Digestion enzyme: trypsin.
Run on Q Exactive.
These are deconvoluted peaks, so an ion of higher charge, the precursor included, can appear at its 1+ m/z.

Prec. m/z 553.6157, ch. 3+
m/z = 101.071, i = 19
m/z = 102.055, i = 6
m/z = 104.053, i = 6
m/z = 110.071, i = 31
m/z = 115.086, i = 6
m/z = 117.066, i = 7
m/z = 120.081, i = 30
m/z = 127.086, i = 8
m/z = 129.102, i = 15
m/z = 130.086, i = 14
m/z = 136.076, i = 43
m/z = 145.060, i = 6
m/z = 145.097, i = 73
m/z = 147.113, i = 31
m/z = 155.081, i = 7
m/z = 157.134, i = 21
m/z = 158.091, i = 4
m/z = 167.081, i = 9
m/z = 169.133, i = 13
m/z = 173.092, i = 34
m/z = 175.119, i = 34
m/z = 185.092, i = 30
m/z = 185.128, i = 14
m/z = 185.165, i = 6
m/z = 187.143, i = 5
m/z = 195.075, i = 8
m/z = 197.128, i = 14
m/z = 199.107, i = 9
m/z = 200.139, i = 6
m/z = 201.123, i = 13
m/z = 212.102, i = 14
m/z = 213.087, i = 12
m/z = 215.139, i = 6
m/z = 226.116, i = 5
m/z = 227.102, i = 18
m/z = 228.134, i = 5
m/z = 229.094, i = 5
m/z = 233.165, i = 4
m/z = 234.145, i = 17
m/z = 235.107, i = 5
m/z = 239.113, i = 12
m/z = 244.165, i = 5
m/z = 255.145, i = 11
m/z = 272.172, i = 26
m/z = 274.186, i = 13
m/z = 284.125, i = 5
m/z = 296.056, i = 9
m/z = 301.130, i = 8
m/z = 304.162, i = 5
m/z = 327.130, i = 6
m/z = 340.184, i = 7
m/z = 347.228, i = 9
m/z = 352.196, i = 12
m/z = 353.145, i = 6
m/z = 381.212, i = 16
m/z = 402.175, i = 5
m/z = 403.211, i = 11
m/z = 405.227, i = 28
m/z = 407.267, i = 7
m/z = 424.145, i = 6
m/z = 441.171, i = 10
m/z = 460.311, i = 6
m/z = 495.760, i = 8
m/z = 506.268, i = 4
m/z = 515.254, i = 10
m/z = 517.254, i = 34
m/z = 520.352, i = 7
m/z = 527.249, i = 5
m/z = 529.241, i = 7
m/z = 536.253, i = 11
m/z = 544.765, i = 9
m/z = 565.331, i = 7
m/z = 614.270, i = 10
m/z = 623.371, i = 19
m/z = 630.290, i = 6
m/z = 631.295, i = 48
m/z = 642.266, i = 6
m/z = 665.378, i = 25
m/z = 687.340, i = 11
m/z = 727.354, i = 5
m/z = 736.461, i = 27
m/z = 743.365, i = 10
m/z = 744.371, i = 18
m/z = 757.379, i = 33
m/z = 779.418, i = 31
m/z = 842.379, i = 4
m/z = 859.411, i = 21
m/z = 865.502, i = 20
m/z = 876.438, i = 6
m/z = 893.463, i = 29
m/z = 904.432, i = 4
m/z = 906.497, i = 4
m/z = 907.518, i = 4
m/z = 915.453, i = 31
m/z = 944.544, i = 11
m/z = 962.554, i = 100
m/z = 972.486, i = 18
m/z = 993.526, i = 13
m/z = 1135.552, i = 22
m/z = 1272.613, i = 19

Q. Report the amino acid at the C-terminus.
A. Arginine, symbol R.

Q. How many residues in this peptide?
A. 14 residues.

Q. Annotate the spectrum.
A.
y1 175.119
y2 272.172
y3 403.211
y4 517.254
y5 631.295
y6 744.371
y7 859.411
y8 972.486
y9 1135.552
y10 1272.613
b2 173.092
b6 687.340
b8 915.453
y1-NH3 158.091
y2-NH3 255.145
y5-NH3 614.270
y6-NH3 727.354
y7-NH3 842.379
b2-H2O 155.081
b5-H2O 506.268
a2 145.097
internal-LTH 352.196
internal-THY 402.175
internal-HYLD 529.241
imm(M) 104.053
imm(H) 110.071
imm(Y) 136.076

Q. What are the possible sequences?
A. TALTHYLDINNMPR
Chance of being right: 99%

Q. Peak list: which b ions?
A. b2, b6 and b8.

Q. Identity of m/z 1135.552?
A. At m/z 1135.552 the ion is y9, which denotes the last 9 residues (YLDINNMPR), charge 1+.

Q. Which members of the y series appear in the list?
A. y1, y2, y3, y4, y5, y6, y7, y8, y9 and y10.

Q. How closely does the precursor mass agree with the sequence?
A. m/z calculated: 553.6155. Resulting error: +0.4 ppm.